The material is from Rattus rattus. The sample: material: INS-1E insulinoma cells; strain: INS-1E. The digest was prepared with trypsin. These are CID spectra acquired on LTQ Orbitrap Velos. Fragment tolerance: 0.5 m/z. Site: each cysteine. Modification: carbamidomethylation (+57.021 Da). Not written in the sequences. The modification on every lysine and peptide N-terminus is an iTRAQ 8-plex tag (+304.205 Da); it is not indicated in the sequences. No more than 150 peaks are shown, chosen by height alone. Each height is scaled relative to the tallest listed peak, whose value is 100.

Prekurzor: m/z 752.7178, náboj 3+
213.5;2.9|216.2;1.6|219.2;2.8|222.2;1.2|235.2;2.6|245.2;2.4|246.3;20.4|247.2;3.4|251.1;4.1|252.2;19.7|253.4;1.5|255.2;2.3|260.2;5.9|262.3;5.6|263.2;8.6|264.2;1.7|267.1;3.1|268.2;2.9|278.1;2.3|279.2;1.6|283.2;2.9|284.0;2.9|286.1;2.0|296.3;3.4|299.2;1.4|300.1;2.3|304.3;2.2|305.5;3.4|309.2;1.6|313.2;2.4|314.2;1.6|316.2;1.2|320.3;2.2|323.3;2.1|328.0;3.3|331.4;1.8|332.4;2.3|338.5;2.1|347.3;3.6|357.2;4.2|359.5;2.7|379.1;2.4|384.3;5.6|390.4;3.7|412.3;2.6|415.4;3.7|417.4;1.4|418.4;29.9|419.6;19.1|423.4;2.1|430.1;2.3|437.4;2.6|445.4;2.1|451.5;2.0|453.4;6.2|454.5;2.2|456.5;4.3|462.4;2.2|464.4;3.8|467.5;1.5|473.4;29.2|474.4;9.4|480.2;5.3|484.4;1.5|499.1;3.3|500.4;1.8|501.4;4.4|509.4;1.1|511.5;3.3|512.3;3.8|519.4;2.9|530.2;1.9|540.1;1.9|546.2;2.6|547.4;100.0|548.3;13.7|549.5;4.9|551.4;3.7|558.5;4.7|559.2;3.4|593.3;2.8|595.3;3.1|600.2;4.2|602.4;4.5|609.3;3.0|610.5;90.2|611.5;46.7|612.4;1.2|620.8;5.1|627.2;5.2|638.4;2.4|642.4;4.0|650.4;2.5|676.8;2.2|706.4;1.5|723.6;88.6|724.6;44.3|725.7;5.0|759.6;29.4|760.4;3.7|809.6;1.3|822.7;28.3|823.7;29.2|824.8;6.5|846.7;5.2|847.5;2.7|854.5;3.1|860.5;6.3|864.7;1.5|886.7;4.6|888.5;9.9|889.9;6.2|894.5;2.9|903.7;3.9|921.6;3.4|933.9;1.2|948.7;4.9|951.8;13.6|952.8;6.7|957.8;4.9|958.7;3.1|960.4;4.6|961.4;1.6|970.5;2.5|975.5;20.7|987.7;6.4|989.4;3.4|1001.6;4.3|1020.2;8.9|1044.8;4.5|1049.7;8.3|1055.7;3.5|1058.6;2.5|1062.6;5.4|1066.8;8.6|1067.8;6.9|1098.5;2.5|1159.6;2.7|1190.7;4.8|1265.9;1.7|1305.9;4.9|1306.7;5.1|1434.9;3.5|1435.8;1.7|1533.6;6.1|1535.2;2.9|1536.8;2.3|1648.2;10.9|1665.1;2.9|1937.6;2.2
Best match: IEPDSESQDEVIHNIAR [confident, 99%]
Molecular formula: C88[13C]7H154N27[15N]O35
Theoretical neutral mass: 2255.1337 Da
Explained intensity: 56%
Source protein: BH3-interacting domain death agonist (Bid, Q9JLT6)
Order not shown by the fragments: P3-D4, S5-E6, N14-I15, A16-R17
What each peak is:
246.3	y2
418.4	b1
473.4	y4
474.4	y4 13C
547.4	b2
548.3	b2 13C
610.5	y5
611.5	y5 13C
723.6	y6
724.6	y6 13C
759.6	b4
822.7	y7
951.8	y8
952.8	y8 13C
975.5	b6
1049.7	y9-NH3
1062.6	b7
1066.8	y9
1067.8	y9 13C
1190.7	b8
1305.9	b9
1434.9	b10
1435.8	b10 13C